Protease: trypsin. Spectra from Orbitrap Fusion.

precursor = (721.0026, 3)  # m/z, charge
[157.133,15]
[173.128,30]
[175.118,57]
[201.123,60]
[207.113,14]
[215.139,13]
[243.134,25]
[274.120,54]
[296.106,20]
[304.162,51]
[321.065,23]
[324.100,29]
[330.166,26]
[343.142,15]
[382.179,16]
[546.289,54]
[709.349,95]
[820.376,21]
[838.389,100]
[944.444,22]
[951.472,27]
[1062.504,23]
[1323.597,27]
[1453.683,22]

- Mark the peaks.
  y1+ at 175.118 | internal LE-CO at 215.139 | internal LE at 243.134 | b2+ at 274.120 | internal C[Carbamidomethyl]Y-CO at 296.106 | y2+ at 304.162 | internal C[Carbamidomethyl]C[Carbamidomethyl] at 321.065 | internal C[Carbamidomethyl]Y at 324.100 | y4+ at 546.289 | y5+ at 709.349 | b6-H2O+ at 820.376 | b6+ at 838.389 | y14++ at 944.444 | y7+ at 951.472 | y8-NH3+ at 1062.504 | b10+ at 1323.597

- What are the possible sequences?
  IC[Carbamidomethyl]C[Carbamidomethyl]YLKEDQLEYLEER
How sure: 99%

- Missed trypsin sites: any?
  The enzyme failed to cut after K6, giving a count of 1.

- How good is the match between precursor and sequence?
  Referenced to the computed m/z of 721.0029, the error is -0.4 ppm.

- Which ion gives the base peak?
  The peak at m/z 838.389 is the ion b6+, which here means the first 6 residues (ICCYLK), charge 1+.